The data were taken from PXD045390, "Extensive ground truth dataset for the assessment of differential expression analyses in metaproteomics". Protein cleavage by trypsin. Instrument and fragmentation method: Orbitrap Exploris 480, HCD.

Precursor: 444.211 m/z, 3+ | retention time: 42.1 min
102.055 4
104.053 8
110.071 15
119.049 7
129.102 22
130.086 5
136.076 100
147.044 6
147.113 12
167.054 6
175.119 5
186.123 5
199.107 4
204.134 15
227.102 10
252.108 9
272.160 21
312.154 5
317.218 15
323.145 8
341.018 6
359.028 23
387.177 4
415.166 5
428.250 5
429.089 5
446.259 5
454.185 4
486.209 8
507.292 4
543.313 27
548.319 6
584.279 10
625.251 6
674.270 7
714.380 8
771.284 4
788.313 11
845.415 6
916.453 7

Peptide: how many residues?
Residue count: 13.

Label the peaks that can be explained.
y1 +K at 147.113, y2 +G at 204.134, y3 +L at 317.218, y4 +E at 446.259, y5 +P at 543.313, y5^2 at 272.160, y7 +GN at 714.380, y8 +M at 845.415, y9 +A at 916.453, y12^2 +GGH at 584.279, b5 at 486.209, b7 +MG at 674.270, b8 +N at 788.313, y1-H2O at 129.102, y1-NH3 at 130.086, y2-H2O at 186.123, y4-H2O at 428.250, b8-NH3 at 771.284, internal PE-CO at 199.107, internal PE at 227.102, internal GGH at 252.108, internal GGHA at 323.145, immonium E at 102.055, immonium M at 104.053, immonium H at 110.071, immonium Y at 136.076

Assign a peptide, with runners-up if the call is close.
YGGHAMGNPELGK (confidence 99%)